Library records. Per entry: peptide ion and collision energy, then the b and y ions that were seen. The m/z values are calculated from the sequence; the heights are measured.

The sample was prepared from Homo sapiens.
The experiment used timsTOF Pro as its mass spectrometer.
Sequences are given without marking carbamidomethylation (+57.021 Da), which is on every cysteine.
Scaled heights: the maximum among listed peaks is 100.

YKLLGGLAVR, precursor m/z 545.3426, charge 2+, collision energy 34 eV
292.1656 61 b2
345.2245 62 y3
405.2496 64 b3
458.3085 34 y4
515.3300 61 y5
518.3337 22 b4
572.3515 76 y6
575.3552 42 b5
632.3766 41 b6
685.4355 65 y7
798.5196 100 y8
816.4978 27 b8
926.6146 39 y9

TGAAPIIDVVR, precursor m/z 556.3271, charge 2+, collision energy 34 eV
230.1135 9 b3
274.1874 2 y2
301.1506 4 b4
373.2558 13 y3
398.2034 1 b5
488.2827 10 y4
511.2875 2 b6
601.3668 30 y5
624.3715 1 b7
714.4509 27 y6
811.5036 100 y7
882.5407 16 y8
953.5778 9 y9
1010.5993 3 y10

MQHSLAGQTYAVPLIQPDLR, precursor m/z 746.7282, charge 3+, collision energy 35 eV
288.2030 69 y2
476.2847 77 y8²⁺
559.2584 100 b10²⁺
597.2814 51 b5
628.3413 16 y5
741.4254 77 y6
853.3985 57 b8
951.5622 49 y8
1050.6306 27 y9
1287.6150 44 b12

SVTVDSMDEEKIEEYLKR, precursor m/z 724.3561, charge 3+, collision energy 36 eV
288.1554 48 b3
708.4039 8 y5
726.3724 94 y11²⁺
791.8927 73 y12²⁺
835.3502 87 b8
835.4087 83 y13²⁺
837.4465 45 y6
892.9222 100 y14²⁺
942.4564 35 y15²⁺
950.5306 75 y7
992.9802 79 y16²⁺
998.9746 92 b17²⁺
1078.6255 25 y8

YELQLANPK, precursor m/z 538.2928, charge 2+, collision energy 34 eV
244.1656 74 y2
293.1132 82 b2
358.2085 100 y3
406.1973 57 b3
429.2456 40 y4
542.3297 32 y5
670.3882 51 y6
783.4723 20 y7
912.5149 49 y8

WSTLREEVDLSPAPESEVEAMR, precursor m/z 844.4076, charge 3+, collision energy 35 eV
306.1594 23 y2
375.1663 52 b3
506.2391 35 y4
524.2424 63 y9²⁺
558.7697 52 b9²⁺
559.7610 50 y10²⁺
608.2874 100 y11²⁺
615.3117 84 b10²⁺
651.8033 46 y12²⁺
658.8277 92 b11²⁺
742.8726 63 b13²⁺
821.3822 53 y7
902.4366 26 b7
950.4247 18 y8
1001.5051 38 b8
1047.4775 52 y9
1116.5320 39 b9
1118.5146 41 y10
1215.5674 40 y11
1229.6161 34 b10
1302.5995 5 y12
1316.6481 31 b11
1484.7380 30 b13